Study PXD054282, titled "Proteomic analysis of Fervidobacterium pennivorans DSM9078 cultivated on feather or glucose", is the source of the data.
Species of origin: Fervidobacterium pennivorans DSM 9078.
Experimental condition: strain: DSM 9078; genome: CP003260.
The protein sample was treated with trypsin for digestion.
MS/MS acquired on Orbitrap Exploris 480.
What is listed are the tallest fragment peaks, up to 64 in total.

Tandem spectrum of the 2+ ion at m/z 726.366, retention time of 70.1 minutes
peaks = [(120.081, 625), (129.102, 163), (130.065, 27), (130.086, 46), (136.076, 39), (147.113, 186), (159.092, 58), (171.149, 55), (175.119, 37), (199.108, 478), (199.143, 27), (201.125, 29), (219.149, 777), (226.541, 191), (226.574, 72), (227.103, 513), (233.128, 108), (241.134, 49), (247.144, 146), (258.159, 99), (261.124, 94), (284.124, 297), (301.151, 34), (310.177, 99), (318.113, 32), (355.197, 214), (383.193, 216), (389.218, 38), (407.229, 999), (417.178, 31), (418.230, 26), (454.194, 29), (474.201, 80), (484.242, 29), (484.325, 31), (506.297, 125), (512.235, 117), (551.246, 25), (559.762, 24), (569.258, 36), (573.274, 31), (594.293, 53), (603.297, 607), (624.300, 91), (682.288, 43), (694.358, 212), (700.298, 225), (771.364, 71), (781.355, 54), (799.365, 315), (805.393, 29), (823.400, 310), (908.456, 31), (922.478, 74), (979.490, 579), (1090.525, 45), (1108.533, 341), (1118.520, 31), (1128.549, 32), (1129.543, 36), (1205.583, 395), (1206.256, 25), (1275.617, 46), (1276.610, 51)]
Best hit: FVPEGVEGMVPYK [secure, 99%]
Mods: none | Chemical formula: C68H102N14O19S | Monoisotopic mass: 1450.7166 Da | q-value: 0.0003 | From protein: Inosine-5'-monophosphate dehydrogenase (guaB, H9UAF1) | Protein's organism: Fervidobacterium pennivorans | Precursor neutral mass: 1450.717 Da
Ion assignments: 120.081: imm(F), 129.102: y1-H2O, 130.086: y1-NH3, 136.076: imm(Y), 147.113: y1, 199.108: int PE-CO, 219.149: a2, 227.103: int PE, 233.128: int PY-CO, 247.144: b2, 261.124: int PY, 284.124: int PEG, 310.177: y2, 318.113: int EGM, 383.193: int VPEG, 389.218: y3-H2O, 407.229: y3, 417.178: int VEGM, 506.297: y4, 512.235: int PEGVE, 569.258: int PEGVEG, 594.293: y11-H2O 2+, 603.297: y11 2+, 694.358: y6, 805.393: y7-H2O, 823.400: y7, 922.478: y8, 979.490: y9, 1090.525: y10-H2O, 1108.533: y10, 1205.583: y11